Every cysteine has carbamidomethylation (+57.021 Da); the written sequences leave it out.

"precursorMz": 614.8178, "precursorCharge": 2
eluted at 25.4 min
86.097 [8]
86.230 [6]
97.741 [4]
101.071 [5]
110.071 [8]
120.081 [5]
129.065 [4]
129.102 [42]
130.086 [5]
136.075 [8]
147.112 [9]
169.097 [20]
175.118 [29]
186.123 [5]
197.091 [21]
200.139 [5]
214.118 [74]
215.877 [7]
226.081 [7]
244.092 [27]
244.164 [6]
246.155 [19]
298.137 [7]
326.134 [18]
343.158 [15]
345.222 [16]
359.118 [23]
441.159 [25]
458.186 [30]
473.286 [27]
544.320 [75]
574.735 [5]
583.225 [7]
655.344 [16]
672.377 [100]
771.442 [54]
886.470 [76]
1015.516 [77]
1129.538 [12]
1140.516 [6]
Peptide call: VNEDVQAQVAR
Posterior probability: 99%
Mods: none | Theoretical neutral mass: 1227.6208 Da | Matched intensity: 81% | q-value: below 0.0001 | Precursor neutral mass: 1227.621 Da
Peak labels:
ion	m/z
y6	672.38
y9	1015.52
y8	886.47
y5	544.32
b2	214.12
y7	771.44
b4	458.19
y1	175.12
NE internal	244.09
y4	473.29
b4-NH3	441.16
NED internal	359.12
b2-NH3	197.09
y2	246.16
b3-NH3	326.13
y3	345.22
y6-NH3	655.34
b3	343.16
NE-H2O internal	226.08
Q immonium	101.07
a2	186.12

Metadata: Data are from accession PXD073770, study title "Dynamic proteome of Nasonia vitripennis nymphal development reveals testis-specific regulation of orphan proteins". In terms of species, the sample is from Nasonia vitripennis. Peptides were generated by digestion with trypsin. Instrument = Q Exactive HF.